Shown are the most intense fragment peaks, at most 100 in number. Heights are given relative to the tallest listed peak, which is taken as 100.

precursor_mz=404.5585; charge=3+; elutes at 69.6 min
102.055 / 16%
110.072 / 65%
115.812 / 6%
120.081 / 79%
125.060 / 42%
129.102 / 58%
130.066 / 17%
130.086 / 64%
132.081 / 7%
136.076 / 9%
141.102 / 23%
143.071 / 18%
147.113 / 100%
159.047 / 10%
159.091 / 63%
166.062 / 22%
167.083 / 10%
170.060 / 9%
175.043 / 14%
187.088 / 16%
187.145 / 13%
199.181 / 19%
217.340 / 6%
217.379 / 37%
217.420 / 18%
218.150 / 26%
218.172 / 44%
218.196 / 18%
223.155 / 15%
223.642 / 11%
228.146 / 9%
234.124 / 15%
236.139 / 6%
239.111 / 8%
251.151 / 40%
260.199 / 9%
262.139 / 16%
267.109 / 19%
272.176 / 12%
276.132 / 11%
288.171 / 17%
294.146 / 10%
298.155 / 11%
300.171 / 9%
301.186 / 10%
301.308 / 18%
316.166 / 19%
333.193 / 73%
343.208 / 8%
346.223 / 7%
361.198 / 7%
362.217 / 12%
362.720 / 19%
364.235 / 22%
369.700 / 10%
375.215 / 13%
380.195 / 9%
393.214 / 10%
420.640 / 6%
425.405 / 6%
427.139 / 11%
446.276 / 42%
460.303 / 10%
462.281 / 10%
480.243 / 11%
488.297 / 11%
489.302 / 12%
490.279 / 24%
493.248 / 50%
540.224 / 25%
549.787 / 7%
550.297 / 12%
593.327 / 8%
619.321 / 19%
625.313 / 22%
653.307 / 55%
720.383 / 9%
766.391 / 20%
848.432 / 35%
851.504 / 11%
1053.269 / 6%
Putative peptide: LIHEGCLLWK
Assignment confidence: 99%
Next best: -
PTMs: none | Molecular formula: C57H90N14O13S | Monoisotopic mass: 1210.6533 Da | Precursor mass error: +0.3 ppm | Matched intensity: 46% | Bonds covered: 8 of 9 | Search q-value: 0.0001 | From protein: Rho guanine nucleotide exchange factor 2 (Arhgef2, Q60875) | Residues: 474-483 | Protein's organism: Mus musculus | Precursor neutral mass: 1210.654 Da | Order taken from the database: E4-G5
Peak annotations:
102.055 → imm(E)
110.072 → imm(H)
129.102 → y1-H2O
130.086 → y1-NH3
147.113 → y1
159.091 → imm(W)
199.181 → a2
223.642 → y3²⁺
316.166 → y2-NH3
333.193 → y2
346.223 → b3-H2O
364.235 → b3
380.195 → internal IHE
427.139 → internal HEGC
446.276 → y3
493.248 → y8²⁺
549.787 → y9²⁺
550.297 → b5
625.313 → a6
653.307 → b6
766.391 → b7
848.432 → y7

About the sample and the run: The material is from Mus musculus. Experimental condition: strain: C57BL/10J; extract: SDS lysate, MED FASP LysC and trypsin digest. Digestion was done with trypsin. Setup: Q Exactive HF, HCD.